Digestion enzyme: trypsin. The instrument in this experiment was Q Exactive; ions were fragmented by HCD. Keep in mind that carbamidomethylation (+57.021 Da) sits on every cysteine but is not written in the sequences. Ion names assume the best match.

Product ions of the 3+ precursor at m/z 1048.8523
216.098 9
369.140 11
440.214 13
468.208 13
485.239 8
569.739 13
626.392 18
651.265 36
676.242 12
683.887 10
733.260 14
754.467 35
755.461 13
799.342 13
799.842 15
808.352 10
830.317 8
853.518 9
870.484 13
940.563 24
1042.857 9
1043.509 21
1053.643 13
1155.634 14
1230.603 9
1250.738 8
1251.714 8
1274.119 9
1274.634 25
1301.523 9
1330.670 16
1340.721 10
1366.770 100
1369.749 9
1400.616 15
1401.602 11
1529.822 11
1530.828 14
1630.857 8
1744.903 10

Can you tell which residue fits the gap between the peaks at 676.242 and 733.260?
The spacing comes out at 57.018. That corresponds to glycine (G), residue mass 57.021.

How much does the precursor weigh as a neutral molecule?
3143.535 Da, which is the difference m/z − 1.00728 multiplied by 3.

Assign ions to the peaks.
- 626.392: y6
- 754.467: y8
- 853.518: y9
- 940.563: y10
- 1053.643: y11
- 1366.770: y14
- 683.887: y14++
- 1529.822: y15
- 1630.857: y16
- 1744.903: y17
- 676.242: b5
- 733.260: b6
- 830.317: b7
- 569.739: b10++
- 1301.523: b11
- 651.265: b11++
- 1400.616: b12
- 808.352: b14++
- 1251.714: y13-H2O
- 799.342: b14-H2O++
- 799.842: b14-NH3++
- 1042.857: prec-H2O+++
- 216.098: internal NT
- 1530.828: y15 iso1

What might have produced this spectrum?
M[Oxidation]DHFEGPPPNYVNTYPTDLSVGAGPAILR [99%]

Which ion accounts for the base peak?
Peak m/z 1366.770 -> y14: the last 14 residues (PTDLSVGAGPAILR), charge 1+.

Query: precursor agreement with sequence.
Calculated m/z 1048.8414 implies an error of +10.4 ppm.

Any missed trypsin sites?
Zero.

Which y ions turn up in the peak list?
y6, y8, y9, y10, y11, y14, y15, y16 and y17.